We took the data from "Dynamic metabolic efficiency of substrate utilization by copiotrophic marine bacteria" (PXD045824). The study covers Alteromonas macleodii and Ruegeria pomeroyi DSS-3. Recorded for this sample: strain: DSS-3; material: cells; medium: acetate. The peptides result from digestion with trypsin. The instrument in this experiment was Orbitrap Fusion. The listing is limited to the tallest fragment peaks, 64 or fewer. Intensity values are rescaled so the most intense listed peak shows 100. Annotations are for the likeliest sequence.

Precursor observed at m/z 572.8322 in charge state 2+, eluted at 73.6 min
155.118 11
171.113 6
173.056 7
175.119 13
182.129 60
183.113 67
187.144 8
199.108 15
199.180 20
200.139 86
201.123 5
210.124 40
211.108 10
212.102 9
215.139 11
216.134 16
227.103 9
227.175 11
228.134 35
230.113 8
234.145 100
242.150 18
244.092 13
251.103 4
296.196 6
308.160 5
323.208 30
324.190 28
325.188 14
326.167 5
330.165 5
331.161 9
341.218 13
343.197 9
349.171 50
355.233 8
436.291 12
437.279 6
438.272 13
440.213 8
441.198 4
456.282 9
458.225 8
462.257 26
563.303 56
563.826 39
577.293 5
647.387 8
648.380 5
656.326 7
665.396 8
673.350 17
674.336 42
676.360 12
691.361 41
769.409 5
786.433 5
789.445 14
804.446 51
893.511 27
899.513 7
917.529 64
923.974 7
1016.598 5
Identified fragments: 234.145 (y2) | 200.139 (a2) | 917.529 (y8) | 563.303 (y5) | 804.446 (y7) | 349.171 (y3) | 674.336 (y6-NH3) | 691.361 (y6) | 210.124 (b2-H2O) | 563.826 (prec-H2O(2+)) | 228.134 (b2) | 323.208 (b3-H2O) | 324.190 (b3-NH3) | 893.511 (b8-H2O) | 462.257 (y4) | 199.180 (int. LL-CO) | 242.150 (int. LQ) | 673.350 (y6-H2O) | 216.134 (y2-H2O) | 325.188 (int. LQT-H2O) | 341.218 (b3) | 436.291 (b4-H2O) | 215.139 (int. TI) | 227.175 (int. LL) | 211.108 (b2-NH3) | 456.282 (int. LLQT) | 343.197 (int. LQT) | 331.161 (y3-H2O) | 212.102 (int. QT-H2O) | 187.144 (int. TI-CO) | 458.225 (int. QTID) | 355.233 (int. LLQ) | 230.113 (int. QT) | 665.396 (b6-H2O) | 899.513 (y8-H2O) | 437.279 (b4-NH3) | 330.165 (int. TID) | 786.433 (y7-H2O) | 1016.598 (y9)
Plausible peptides:
1) QVLLQTIDSK - high, 99%
Modified residues: none
Formula: C50H89N13O17
Calculated monoisotopic mass: 1143.6499 Da
Backbone bonds with an ion: 8 of 9
From protein: Protein translocase subunit SecA 1 (secA1, Q5LWK0)
Residues: 759-768
Observed mass: 1143.650 Da
Residues whose order the peaks leave open: S9-K10